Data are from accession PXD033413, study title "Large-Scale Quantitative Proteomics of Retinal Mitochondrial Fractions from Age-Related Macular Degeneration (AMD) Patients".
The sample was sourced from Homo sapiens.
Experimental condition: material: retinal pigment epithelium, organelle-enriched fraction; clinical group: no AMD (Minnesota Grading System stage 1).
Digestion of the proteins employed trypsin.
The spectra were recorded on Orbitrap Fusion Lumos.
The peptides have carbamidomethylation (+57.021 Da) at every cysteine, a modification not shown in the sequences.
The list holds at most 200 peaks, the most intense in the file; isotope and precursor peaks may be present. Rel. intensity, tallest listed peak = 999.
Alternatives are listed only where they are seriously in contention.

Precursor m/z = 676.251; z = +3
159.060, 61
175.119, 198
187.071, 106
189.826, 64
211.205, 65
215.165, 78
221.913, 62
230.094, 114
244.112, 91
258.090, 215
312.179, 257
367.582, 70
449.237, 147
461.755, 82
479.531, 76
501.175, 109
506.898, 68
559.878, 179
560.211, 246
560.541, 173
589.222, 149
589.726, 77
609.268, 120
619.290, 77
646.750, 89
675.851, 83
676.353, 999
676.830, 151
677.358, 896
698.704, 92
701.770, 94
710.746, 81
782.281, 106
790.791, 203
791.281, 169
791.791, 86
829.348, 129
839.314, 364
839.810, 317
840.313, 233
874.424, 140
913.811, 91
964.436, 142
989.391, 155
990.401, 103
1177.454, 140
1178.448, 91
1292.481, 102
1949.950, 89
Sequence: EGYPCQDGMCGYCHHR 99%
Mods: only the fixed ones | Elemental formula: C81H115N27O27S4 | Theoretical neutral mass: 2025.7339 Da | Bond coverage: 11 of 15 | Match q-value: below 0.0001 | Protein: Neuronal acetylcholine receptor subunit alpha-3 (CHRNA3, P32297) | Position in protein: 393-408 | Protein's organism: Homo sapiens | Neutral mass: 2025.731 Da
Peak assignments:
- 175.119: y1
- 312.179: y2
- 449.237: y3
- 609.268: y4
- 829.348: y6
- 989.391: y7
- 1177.454: y9
- 589.222: y9 2+
- 1292.481: y10
- 646.750: y10 2+
- 790.791: y12 2+
- 839.314: y13 2+
- 559.878: y13 3+
- 187.071: b2
- 701.770: y11-H2O 2+
- 782.281: y12-NH3 2+
- 230.094: internal PC-CO
- 258.090: internal PC
- 501.175: internal PCQD
- 560.211: y13 3+ isotope
- 560.541: y13 3+ 2nd isotope
- 589.726: y9 2+ isotope
- 839.810: y13 2+ isotope
- 840.313: y13 2+ 2nd isotope
- 990.401: y7 isotope
- 1178.448: y9 isotope